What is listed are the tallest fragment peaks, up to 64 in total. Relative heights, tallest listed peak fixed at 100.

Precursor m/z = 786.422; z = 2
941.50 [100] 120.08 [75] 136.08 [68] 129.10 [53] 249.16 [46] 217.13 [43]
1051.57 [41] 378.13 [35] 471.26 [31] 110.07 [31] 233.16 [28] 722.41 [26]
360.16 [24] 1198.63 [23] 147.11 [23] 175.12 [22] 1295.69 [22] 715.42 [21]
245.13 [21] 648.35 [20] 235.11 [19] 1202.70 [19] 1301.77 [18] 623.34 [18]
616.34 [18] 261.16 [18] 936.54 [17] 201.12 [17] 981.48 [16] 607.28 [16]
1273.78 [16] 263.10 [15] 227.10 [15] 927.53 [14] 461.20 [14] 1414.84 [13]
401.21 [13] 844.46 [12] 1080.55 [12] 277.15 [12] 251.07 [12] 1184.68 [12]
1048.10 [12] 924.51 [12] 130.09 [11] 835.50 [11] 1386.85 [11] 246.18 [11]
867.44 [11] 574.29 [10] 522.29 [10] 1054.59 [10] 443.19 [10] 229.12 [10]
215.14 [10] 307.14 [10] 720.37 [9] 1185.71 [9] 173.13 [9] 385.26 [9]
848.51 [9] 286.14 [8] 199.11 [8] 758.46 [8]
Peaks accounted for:
147.11  y1
246.18  y2
522.29  y4
623.34  y5
722.41  y6
936.54  y8
1051.57  y9
1198.63  y10
1295.69  y11
648.35  y11 2+
277.15  b2
129.10  y1-H2O
130.09  y1-NH3
249.16  a2
360.16  internal PFD
461.20  internal PFDT
574.29  internal PFDTI
120.08  imm(F)
136.08  imm(Y)
Candidate: YLPFDTIVTFEVK
Confidence in the match: very strong
PTMs: none; Measured neutral mass: 1570.829 Da

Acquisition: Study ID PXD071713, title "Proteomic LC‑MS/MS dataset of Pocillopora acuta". The sample originates from Pocillopora acuta. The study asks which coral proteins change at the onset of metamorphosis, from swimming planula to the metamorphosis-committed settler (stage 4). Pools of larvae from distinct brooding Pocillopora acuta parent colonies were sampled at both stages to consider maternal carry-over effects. Conditions of this sample: material: whole larvae (pool of 10); time: planula larva. enzyme=trypsin. Spectra from Q Exactive HF, fragmentation method HCD.